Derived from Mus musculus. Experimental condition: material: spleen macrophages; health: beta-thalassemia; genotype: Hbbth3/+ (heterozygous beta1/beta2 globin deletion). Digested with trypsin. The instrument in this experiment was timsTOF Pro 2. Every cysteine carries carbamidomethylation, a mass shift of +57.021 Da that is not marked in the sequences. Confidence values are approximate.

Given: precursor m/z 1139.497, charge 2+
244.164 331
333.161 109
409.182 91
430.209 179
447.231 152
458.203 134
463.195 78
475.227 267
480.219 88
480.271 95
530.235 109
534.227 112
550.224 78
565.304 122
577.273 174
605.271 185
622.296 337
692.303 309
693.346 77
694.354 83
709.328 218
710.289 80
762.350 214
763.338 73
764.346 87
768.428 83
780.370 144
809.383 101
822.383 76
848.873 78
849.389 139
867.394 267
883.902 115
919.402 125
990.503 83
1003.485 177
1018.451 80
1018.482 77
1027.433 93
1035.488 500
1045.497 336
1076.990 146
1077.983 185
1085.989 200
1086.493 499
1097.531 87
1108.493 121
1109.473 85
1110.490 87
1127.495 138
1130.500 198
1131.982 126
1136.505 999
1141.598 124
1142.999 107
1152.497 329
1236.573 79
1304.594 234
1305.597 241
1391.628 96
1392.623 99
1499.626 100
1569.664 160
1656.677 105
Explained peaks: [(244.164, "y2"), (447.231, "a5"), (458.203, "b5-NH3"), (475.227, "b5"), (480.219, "int(ANFF)"), (565.304, "y5"), (605.271, "b6-NH3"), (622.296, "b6"), (692.303, "b7-NH3"), (693.346, "y6"), (709.328, "b7"), (762.350, "b8-H2O"), (763.338, "b8-NH3"), (780.370, "b8"), (849.389, "b9-H2O"), (867.394, "b9"), (1027.433, "b10"), (1108.493, "b11-H2O"), (1109.473, "b11-NH3"), (1130.500, "parent-H2O++"), (1152.497, "y10"), (1569.664, "y14"), (1656.677, "y15")]
First choice: AAANFFSASCVP[+15.9949]CADQSSFPK, probability 70%
Neutral mass: 2276.979 Da